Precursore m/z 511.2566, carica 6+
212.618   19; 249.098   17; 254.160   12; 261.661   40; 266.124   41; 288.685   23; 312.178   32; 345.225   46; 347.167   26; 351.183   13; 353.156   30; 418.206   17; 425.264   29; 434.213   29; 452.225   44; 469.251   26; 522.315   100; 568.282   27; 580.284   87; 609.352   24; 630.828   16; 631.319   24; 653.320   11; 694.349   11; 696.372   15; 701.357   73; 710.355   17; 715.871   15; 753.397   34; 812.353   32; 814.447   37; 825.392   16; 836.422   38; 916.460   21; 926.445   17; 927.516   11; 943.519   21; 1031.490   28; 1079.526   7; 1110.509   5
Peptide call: HQSVQLPREGQEDQGLTKDYGSSPLHR (prob. 0.99)
Chemical formula: C129H204N42O45
Theoretical neutral mass: 3061.4966 Da
Precursor error: -0.2 ppm
Explained intensity: 57%
Backbone bonds with an ion: 14 of 26
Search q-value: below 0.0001
Taxon: Mus musculus
Interpreted peaks:
212.618   19 = unknown; 249.098   17 = b2-NH3; 254.160   12 = int(PR); 261.661   40 = y4^2+; 266.124   41 = b2; 288.685   23 = unknown; 312.178   32 = y2; 345.225   46 = unknown; 347.167   26 = unknown; 351.183   13 = unknown; 353.156   30 = b3; 418.206   17 = unknown; 425.264   29 = y3; 434.213   29 = b4-H2O; 452.225   44 = b4; 469.251   26 = unknown; 522.315   100 = y4; 568.282   27 = int(PREGQ); 580.284   87 = b5; 609.352   24 = y5; 630.828   16 = b11^2+; 631.319   24 = unknown; 653.320   11 = unknown; 694.349   11 = unknown; 696.372   15 = y6; 701.357   73 = unknown; 710.355   17 = unknown; 715.871   15 = y13^2+; 753.397   34 = y7; 812.353   32 = unknown; 814.447   37 = unknown; 825.392   16 = unknown; 836.422   38 = unknown; 916.460   21 = y8; 926.445   17 = unknown; 927.516   11 = unknown; 943.519   21 = unknown; 1031.490   28 = y9; 1079.526   7 = unknown; 1110.509   5 = unknown

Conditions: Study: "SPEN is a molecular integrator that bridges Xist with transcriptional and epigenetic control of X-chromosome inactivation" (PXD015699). Species sampled: Mus musculus. The sample: material: nuclear extract; extract: GFP-trap immunoprecipitate. Proteins were cut into peptides with trypsin. Setup: Q Exactive HF-X, HCD.